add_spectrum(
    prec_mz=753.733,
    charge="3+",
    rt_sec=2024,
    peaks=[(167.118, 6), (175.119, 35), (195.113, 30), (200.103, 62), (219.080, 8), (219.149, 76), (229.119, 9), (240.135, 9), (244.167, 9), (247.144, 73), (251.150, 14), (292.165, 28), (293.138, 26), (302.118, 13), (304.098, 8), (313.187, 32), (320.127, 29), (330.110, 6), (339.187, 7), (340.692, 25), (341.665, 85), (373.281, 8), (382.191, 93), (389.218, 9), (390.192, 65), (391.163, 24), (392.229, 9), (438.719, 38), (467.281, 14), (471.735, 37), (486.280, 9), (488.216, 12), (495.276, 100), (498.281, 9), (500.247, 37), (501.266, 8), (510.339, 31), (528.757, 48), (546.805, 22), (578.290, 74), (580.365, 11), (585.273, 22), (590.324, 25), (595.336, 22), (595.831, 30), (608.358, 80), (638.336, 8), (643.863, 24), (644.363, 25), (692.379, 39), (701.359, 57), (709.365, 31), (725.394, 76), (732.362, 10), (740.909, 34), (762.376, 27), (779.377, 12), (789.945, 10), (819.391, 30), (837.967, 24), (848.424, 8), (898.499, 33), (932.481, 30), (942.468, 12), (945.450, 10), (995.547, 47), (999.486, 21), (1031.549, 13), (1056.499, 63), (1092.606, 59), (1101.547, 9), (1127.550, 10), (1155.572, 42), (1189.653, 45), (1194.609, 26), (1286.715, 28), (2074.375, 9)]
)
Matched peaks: y11 (1092.606), y10 (995.547), y12 (1189.653), y14^2 (692.379), y15^2 (740.909), y9 (898.499), int(SKP) (313.187), b3 (320.127), y13 (1286.715), int(PPP) (292.165), y13^2 iso1 (644.363), b4 (391.163), y13^2 (643.863), y17^2 (837.967), y12^2 (595.336), y11^2 (546.805), b6 (585.273), b3-H2O (302.118), b5 (488.216), b8 (779.377), int(PPPP) (389.218), y10^2 (498.281), y2 (244.167), y8-H2O^2 (392.229)
Candidate: ATM(ox)APPPPPPPPPPPPASSSKPK
Confidence: 99%
Chemical formula: C104H163N25O29S | Intensity explained: 27% | Measured neutral mass: 2258.177 Da

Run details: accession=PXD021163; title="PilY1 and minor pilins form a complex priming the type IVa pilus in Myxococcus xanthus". Organism(s): Myxococcus xanthus DK 1622. Conditions of this sample: strain: DK1622 derivative. Proteins were digested with trypsin. Spectrometer: Q Exactive.